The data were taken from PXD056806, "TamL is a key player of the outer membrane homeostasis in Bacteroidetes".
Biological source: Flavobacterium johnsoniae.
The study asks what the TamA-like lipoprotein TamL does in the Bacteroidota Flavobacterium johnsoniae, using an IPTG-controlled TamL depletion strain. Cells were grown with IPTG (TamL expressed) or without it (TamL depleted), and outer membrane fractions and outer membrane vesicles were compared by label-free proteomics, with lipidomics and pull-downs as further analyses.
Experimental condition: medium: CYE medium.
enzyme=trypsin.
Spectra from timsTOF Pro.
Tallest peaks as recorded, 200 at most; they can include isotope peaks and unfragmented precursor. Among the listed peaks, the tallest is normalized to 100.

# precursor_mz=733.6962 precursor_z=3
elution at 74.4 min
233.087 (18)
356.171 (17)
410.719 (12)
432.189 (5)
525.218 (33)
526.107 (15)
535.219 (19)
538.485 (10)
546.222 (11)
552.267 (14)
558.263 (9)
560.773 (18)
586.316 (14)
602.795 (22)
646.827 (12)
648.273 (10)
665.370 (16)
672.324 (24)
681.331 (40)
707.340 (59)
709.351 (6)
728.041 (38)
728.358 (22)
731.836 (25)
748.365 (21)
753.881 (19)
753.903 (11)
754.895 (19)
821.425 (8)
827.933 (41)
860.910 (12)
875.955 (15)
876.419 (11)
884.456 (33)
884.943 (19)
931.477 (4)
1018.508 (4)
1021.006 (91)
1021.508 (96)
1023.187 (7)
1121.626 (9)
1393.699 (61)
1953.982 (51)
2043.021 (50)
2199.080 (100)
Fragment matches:
| m/z | ion |
|---|---|
| 707.340 | y6 |
| 410.719 | y7^2 +I |
| 646.827 | y12^2 |
| 1393.699 | y13 +T |
| 753.903 | y14^2 +L |
| 884.456 | y16^2 +NF |
| 1953.982 | y17 +W |
| 1021.006 | y18^2 +S |
| 432.189 | b4 |
| 546.222 | b5 +N |
| 875.955 | y16-17^2 |
| 681.331 | b13-18^2 |
| 860.910 | b16-18^2 |
| 2199.080 | precursor |
| 1021.508 | y18^2 isotope |
Best candidate: SASWNFLTGDKATIMDLSNK
Estimated confidence: 90%
Chemical formula: C96H151N25O32S; Theoretical neutral mass: 2198.0678 Da; Mass error: -0.5 ppm; Intensity explained: 53%; Bonds covered: 9 of 19; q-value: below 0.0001; Protein: Protein SCO1/2 (SAMN05444388_101251, A0A1M5G4L4); Residues: 143-162; Organism: Flavobacterium johnsoniae; Measured neutral mass: 2198.067 Da